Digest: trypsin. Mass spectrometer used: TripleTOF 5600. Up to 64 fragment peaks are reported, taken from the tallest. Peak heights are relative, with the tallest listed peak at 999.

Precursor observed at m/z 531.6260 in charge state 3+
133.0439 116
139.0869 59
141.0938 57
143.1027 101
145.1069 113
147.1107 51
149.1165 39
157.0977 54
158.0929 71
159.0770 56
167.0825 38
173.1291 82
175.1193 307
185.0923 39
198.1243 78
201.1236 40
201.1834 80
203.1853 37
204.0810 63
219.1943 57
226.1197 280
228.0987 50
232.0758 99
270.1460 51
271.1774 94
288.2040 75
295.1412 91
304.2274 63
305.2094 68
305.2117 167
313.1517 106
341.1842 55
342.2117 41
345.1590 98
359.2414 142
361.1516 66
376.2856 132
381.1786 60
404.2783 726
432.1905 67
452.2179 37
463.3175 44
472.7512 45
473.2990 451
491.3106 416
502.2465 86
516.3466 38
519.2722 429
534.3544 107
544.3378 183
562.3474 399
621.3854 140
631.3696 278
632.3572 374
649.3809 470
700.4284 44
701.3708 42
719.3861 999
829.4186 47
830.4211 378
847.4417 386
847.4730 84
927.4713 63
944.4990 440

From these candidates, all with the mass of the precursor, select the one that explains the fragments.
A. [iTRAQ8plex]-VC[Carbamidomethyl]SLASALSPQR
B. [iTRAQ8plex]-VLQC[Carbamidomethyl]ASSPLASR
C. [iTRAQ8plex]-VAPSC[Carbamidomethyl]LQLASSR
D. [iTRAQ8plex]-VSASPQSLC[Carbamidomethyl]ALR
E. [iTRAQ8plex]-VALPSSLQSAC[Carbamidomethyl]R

D fits best. Ion matches (b and y): 2 for A, 2 for B, 2 for C, 13 for D and 2 for E.

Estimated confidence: 99%
Annotation: Imm-C(cam) 133.04; internal SP-28 157.10; y1-17 158.09; internal SA 159.08; internal SP-18 167.08; internal SL-28 173.13; y1 175.12; internal SP 185.09; internal PQ-28 198.12; internal SL 201.12; internal C[Carbamidomethyl]A-28 204.08; internal PQ 226.12; internal C[Carbamidomethyl]A 232.08; y2-17 271.18; y2 288.20; internal SPQ-18 295.14; whole tag 305.21; internal SPQ 313.15; y3-17 342.21; internal LC[Carbamidomethyl]A 345.16; y3 359.24; internal SLC[Carbamidomethyl] 361.15; a1 376.29; b1 404.28; internal SLC[Carbamidomethyl]A 432.19; a2 463.32; y8^2+ 472.75; b2-18 473.30; b2 491.31; y4-17 502.25; y4 519.27; a3 534.35; b3-18 544.34; b3 562.35; a4 621.39; b4-18 631.37; y5 632.36; b4 649.38; y6-18 701.37; y6 719.39; y7-18 829.42; y7-17 830.42; y7 847.44; y8-17 927.47; y8 944.50